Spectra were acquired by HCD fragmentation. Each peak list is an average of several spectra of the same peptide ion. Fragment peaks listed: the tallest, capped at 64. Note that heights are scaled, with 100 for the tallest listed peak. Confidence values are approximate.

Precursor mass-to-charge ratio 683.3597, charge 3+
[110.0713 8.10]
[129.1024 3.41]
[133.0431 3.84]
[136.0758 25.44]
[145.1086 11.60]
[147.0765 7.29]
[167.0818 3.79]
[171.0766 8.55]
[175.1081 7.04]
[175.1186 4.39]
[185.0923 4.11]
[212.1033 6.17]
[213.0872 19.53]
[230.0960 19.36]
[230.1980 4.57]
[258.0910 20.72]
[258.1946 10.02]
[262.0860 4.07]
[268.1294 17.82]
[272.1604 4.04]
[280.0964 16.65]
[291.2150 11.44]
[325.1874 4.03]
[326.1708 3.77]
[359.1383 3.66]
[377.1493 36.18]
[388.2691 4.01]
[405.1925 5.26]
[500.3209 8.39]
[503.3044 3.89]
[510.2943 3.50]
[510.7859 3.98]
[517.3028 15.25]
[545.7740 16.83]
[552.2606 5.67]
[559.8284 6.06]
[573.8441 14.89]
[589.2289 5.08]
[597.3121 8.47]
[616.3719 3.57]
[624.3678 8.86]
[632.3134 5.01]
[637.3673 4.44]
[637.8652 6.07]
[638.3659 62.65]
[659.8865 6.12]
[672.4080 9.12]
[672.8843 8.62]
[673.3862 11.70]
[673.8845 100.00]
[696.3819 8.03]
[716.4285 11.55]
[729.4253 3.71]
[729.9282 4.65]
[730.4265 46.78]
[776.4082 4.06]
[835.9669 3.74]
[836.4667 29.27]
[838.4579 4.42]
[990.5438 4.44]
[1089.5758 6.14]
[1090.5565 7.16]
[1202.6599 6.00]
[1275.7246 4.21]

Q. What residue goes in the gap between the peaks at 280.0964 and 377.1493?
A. Taking the difference yields 97.0529, in agreement with proline (P), residue mass 97.0528.

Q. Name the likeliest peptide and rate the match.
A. (itraq4)-LLEC(cam)TK(itraq4)LEALPDPC(cam)T
How sure: firm, 99%
Lower-ranked matches: n/a

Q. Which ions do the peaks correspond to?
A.
280.0964 → y2
377.1493 → y3
589.2289 → y5
258.1946 → b1
500.3209 → b3
517.3028 → b6++
573.8441 → b7++
1275.7246 → b8
638.3659 → b8++
673.8845 → b9++
730.4265 → b10++
836.4667 → b12++
262.0860 → y2-H2O
359.1383 → y3-H2O
230.1980 → a1
185.0923 → int. PD-CO
213.0872 → int. PD
230.0960 → int. PC(cam)-CO
258.0910 → int. PC(cam)
326.1708 → int. LPD
616.3719 → int. TK(itraq4)LE
133.0431 → imm. C(cam)
145.1086 → intact tag